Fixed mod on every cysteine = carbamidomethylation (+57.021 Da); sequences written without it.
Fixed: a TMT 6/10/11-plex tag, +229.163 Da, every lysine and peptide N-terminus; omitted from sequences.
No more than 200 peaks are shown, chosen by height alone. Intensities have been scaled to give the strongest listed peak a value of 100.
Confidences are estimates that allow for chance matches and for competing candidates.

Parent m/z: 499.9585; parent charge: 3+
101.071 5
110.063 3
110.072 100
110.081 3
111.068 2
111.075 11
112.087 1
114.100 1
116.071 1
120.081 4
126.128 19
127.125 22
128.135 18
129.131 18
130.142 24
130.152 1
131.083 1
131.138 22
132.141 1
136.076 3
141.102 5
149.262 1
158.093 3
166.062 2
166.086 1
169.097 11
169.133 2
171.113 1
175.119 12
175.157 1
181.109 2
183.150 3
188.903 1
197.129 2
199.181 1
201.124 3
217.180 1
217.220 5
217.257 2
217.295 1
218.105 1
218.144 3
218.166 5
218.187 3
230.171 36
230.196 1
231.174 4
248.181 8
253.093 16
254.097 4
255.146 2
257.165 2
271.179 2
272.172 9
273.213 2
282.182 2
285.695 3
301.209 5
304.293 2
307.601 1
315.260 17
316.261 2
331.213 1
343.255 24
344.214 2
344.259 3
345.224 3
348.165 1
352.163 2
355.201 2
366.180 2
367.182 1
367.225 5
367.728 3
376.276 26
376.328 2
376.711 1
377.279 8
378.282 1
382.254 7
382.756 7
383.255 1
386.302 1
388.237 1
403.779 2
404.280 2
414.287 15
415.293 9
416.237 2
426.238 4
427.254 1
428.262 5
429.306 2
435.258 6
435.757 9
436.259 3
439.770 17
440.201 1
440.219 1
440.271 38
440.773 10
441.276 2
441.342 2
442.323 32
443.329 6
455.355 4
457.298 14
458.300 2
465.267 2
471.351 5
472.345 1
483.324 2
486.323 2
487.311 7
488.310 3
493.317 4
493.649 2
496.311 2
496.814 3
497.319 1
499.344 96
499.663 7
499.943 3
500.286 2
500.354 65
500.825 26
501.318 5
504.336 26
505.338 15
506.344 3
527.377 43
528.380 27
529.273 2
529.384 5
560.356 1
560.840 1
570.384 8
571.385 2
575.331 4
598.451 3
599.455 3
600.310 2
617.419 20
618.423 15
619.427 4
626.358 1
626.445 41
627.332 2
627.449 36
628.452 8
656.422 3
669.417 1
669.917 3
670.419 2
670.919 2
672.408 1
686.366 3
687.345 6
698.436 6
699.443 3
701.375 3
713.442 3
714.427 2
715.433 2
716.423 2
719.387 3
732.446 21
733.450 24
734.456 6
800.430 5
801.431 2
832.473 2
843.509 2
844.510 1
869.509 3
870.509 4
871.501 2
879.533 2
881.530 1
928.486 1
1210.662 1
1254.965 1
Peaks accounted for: [(101.071, "imm(Q)"), (112.087, "imm(R-17)"), (126.128, "tag reporter"), (127.125, "tag reporter"), (128.135, "tag reporter"), (129.131, "tag reporter"), (130.142, "tag reporter"), (131.138, "tag reporter"), (132.141, "tag reporter+i"), (158.093, "y1-17"), (175.119, "y1"), (230.171, "tag ion"), (231.174, "tag ion+i"), (255.146, "y2-17"), (272.172, "y2"), (344.214, "b1"), (429.306, "a2"), (440.271, "b2-17"), (441.276, "b2-17+i"), (457.298, "b2"), (458.300, "b2+i"), (529.273, "y4"), (570.384, "b3"), (571.385, "b3+i"), (600.310, "y5"), (687.345, "y6"), (698.436, "b4"), (699.443, "b4+i"), (800.430, "y7"), (801.431, "y7+i"), (881.530, "b6-17"), (928.486, "y8")]
Call: NIIQLSAQEPR - 0.90
Modified residues: only the fixed ones
Formula: C62[13C]4H113N18[15N]O20
Monoisotopic mass: 1496.8514 Da
Explained intensity: 21%
Neutral mass: 1496.854 Da
Residues whose order the peaks leave open: Q8-E9
Another precursor seems to contribute: ALLVHDLQK, 3+, precursor 498.99. Ions: y1 376.276, y2 504.336, b3 527.377, y3 617.419, b4 626.445, y4 732.446, y5 869.509

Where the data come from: The sample under study is from Rattus norvegicus. Protease used: trypsin. The fragmentation method was HCD, and the measurements were made on Q Exactive HF.